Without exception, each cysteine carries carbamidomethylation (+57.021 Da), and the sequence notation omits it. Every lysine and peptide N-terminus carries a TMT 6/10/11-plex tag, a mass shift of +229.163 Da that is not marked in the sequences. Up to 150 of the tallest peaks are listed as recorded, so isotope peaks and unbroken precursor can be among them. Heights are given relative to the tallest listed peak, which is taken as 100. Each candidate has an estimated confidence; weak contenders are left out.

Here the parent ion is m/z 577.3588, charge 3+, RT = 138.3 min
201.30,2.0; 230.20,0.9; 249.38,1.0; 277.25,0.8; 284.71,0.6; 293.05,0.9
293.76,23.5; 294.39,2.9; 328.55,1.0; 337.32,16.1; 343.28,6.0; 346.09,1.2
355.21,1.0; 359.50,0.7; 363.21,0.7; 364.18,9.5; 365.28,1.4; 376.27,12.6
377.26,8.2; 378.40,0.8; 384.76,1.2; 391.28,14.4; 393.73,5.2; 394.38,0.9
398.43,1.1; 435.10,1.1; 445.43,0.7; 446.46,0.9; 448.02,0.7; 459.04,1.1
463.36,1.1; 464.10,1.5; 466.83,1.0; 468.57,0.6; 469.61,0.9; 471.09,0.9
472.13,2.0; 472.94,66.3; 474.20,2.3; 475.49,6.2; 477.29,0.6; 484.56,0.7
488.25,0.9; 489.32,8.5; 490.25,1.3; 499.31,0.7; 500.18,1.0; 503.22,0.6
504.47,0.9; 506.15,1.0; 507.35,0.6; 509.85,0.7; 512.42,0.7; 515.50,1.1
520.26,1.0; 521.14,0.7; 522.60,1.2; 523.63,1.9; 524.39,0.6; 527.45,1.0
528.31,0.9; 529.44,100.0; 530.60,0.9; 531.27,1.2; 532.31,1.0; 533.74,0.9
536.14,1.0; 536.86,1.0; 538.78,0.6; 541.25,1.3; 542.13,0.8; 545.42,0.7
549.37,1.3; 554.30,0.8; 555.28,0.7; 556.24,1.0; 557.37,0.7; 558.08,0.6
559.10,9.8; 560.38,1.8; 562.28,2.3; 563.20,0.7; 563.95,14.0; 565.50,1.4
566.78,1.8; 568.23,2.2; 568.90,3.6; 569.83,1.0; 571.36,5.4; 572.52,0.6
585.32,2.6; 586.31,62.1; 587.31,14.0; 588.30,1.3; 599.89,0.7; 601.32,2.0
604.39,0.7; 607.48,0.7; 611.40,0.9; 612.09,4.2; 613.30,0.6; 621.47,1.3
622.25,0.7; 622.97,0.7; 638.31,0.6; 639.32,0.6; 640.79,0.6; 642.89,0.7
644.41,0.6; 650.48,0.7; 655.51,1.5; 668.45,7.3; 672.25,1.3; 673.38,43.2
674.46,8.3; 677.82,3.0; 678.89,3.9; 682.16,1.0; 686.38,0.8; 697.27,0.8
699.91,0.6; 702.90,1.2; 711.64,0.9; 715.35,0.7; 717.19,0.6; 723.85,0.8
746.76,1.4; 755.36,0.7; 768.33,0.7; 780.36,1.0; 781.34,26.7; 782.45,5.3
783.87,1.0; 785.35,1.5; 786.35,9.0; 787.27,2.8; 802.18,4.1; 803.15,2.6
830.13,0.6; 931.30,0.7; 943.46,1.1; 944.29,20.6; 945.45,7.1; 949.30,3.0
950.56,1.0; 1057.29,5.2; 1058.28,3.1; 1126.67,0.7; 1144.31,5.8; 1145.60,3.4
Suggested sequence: IPGGNIYISPLK
How sure: 0.99
Theoretical neutral mass: 1729.0544 Da
Precursor error: +0.1 ppm
Intensity explained: 73%
Bond coverage: 8 of 11
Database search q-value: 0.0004
Matched peaks: 529.44 = b8++, 472.94 = b7++, 586.31 = y3, 673.38 = y4, 781.34 = b6, 293.76 = y3++, 944.29 = b7, 337.32 = y4++, 391.28 = b6++, 563.95 = b9-H2O++, 587.31 = y3 isotope, 376.27 = y1, 786.35 = y5, 489.32 = y2, 674.46 = y4 isotope, 668.45 = b5, 945.45 = b7 isotope, 475.49 = y6++, 343.28 = b1, 571.36 = prec-H2O+++, 782.45 = b6 isotope, 393.73 = y5++, 677.82 = b11++, 787.27 = y5 isotope, 490.25 = y2 isotope

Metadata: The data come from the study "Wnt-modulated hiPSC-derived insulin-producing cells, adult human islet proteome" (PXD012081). Sample source (organism): Homo sapiens. Sample conditions: run type: fraction series; material: hiPSC-derived pancreatic endocrine cells and adult pancreatic islets (mixed in TMT pool); extract: basic pH reversed-phase peptide fraction. Enzyme used for proteolysis: trypsin. Tandem mass spectra were obtained on Orbitrap Fusion by means of CID fragmentation. Fragment masses are of low resolution, good to about 0.5 m/z.